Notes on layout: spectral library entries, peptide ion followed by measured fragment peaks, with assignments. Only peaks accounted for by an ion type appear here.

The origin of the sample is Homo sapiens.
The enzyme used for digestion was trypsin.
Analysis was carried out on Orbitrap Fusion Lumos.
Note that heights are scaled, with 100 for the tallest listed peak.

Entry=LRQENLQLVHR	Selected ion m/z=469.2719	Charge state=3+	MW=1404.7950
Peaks
101.071 -> I=9 [imm Q]
110.071 -> I=11 [imm H]
175.119 -> I=40 [y(1)+]
206.126 -> I=8 [y(3)++]
262.668 -> I=8 [y(4)++]
270.193 -> I=12 [b(2)+]
295.151 -> I=12 [y(2)-NH3+]
312.178 -> I=35 [y(2)+]
318.185 -> I=8 [y(5)-NH3++]
321.172 -> I=24 [b(5)++]
369.202 -> I=6 [b(6)-NH3++]
377.715 -> I=14 [b(6)++]
398.252 -> I=7 [b(3)+]
411.247 -> I=79 [y(3)+]
524.331 -> I=100 [y(4)+]
527.294 -> I=27 [b(4)+]
613.344 -> I=8 [a(5)+]
624.309 -> I=12 [b(5)-NH3+]
635.364 -> I=35 [y(5)-NH3+]
641.338 -> I=97 [b(5)+]
652.390 -> I=53 [y(5)+]
726.428 -> I=22 [a(6)+]
754.421 -> I=35 [b(6)+]
882.481 -> I=24 [b(7)+]
Chance of being right: 99%

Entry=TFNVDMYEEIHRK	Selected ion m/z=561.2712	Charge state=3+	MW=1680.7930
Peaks
110.071 -> I=9 [imm H]
120.081 -> I=15 [imm F]
136.076 -> I=7 [imm Y]
221.129 -> I=100 [a(2)+]
249.123 -> I=16 [b(2)+]
262.119 -> I=7 [internal FN]
303.214 -> I=10 [y(2)+]
329.145 -> I=15 [internal NVD]
440.272 -> I=12 [y(3)+]
487.759 -> I=10 [y(7)++]
553.277 -> I=13 [y(8)++]
553.358 -> I=13 [y(4)+]
553.778 -> I=13 [y(8)++ isotope]
610.790 -> I=38 [y(9)++]
660.326 -> I=19 [y(10)++]
682.398 -> I=7 [y(5)+]
708.834 -> I=18 [y(11)-NH3++]
717.347 -> I=49 [y(11)++]
782.368 -> I=8 [y(12)-NH3++]
811.442 -> I=20 [y(6)+]
974.511 -> I=17 [y(7)+]
1105.554 -> I=8 [y(8)+]
1220.580 -> I=27 [y(9)+]
Chance of being right: 99%

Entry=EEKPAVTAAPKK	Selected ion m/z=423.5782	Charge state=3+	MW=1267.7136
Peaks
129.102 -> I=52 [y(1)-H2O+]
130.086 -> I=8 [y(1)-NH3+]
145.097 -> I=13 [internal TA-CO]
147.113 -> I=10 [y(1)+]
169.097 -> I=15 [internal PA]
173.092 -> I=13 [internal TA]
226.155 -> I=69 [internal KP]
240.134 -> I=7 [internal AAP]
268.166 -> I=12 [internal PAV]
275.208 -> I=17 [y(2)+]
297.193 -> I=15 [internal KPA]
308.194 -> I=11 [y(6)++]
354.250 -> I=8 [y(3)-H2O+]
369.177 -> I=11 [b(3)-H2O+]
372.261 -> I=100 [y(3)+]
396.261 -> I=7 [internal KPAV]
443.298 -> I=51 [y(4)+]
466.230 -> I=8 [b(4)-H2O+]
514.335 -> I=44 [y(5)+]
537.268 -> I=68 [b(5)-H2O+]
555.279 -> I=10 [b(5)+]
615.383 -> I=53 [y(6)+]
636.337 -> I=27 [b(6)-H2O+]
Chance of being right: 99%

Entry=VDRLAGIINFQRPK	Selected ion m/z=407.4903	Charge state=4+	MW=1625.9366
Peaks
120.081 -> I=25 [imm F]
228.134 -> I=13 [internal IN]
244.166 -> I=17 [y(2)+]
272.136 -> I=12 [internal DR]
338.201 -> I=15 [y(5)++]
371.203 -> I=29 [b(3)+]
395.221 -> I=13 [y(6)++]
400.267 -> I=20 [y(3)+]
432.235 -> I=10 [internal FQR]
451.764 -> I=19 [y(7)++]
456.257 -> I=15 [internal DRLA]
484.288 -> I=9 [b(4)+]
509.965 -> I=10 [y(13)+++]
528.327 -> I=47 [y(4)+]
536.817 -> I=9 [y(9)++]
546.279 -> I=10 [internal NFQR]
584.350 -> I=9 [a(6)+]
612.347 -> I=46 [b(6)+]
675.395 -> I=70 [y(5)+]
697.438 -> I=16 [a(7)+]
725.433 -> I=18 [b(7)+]
772.412 -> I=38 [y(6)-NH3+]
789.438 -> I=100 [y(6)+]
885.497 -> I=10 [y(7)-NH3+]
902.524 -> I=20 [y(7)+]
Chance of being right: 99%